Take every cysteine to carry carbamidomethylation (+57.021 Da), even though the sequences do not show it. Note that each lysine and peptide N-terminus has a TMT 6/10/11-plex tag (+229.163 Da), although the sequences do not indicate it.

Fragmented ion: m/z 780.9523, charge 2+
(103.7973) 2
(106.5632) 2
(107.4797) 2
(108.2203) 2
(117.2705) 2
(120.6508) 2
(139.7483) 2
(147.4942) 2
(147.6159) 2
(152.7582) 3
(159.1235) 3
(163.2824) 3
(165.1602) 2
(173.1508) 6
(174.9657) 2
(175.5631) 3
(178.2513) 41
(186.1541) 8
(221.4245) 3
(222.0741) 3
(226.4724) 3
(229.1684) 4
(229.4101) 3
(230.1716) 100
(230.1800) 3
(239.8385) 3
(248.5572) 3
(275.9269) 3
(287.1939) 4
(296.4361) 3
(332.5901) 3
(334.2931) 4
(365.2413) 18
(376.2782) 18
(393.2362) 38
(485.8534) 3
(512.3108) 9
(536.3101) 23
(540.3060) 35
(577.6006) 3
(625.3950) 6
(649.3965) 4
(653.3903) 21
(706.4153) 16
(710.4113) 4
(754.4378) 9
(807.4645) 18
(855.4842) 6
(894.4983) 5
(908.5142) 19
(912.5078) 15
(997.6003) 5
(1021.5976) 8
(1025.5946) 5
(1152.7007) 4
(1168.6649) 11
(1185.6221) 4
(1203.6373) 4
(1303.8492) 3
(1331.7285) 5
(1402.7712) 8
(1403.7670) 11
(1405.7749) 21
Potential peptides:
1. YFLTTGICK - 99%
Modifications: only the fixed ones
Chemical formula: C67[13C]8H119N13[15N]2O18S
Monoisotopic mass: 1559.8787 Da
Error: +7.2 ppm
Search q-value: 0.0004
Protein: TRAP transporter solute receptor, TAXI family (Dhaf_0619, B8FV39)
Ions assigned: 230.1716 = intact tag; 393.2362 = b1; 540.3060 = b2; 536.3101 = y2; 653.3903 = b3; 908.5142 = y6; 376.2782 = y1; 807.4645 = y5; 365.2413 = a1; 706.4153 = y4; 912.5078 = b6; 1168.6649 = y8; 512.3108 = a2; 754.4378 = b4; 1021.5976 = y7; 625.3950 = a3; 855.4842 = b5; 894.4983 = b6-18; 1025.5946 = b7; 997.6003 = a7; 1185.6221 = b8; 649.3965 = y3

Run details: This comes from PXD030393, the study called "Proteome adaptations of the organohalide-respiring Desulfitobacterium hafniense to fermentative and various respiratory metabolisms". The analysed material came from Desulfitobacterium hafniense DCB-2. Sample details: strain: DCB-2; material: cells; extract: OFF-Gel peptide fraction; fraction: 12. The enzyme used for digestion was trypsin. MS/MS on Orbitrap Fusion Lumos, fragmentation by HCD.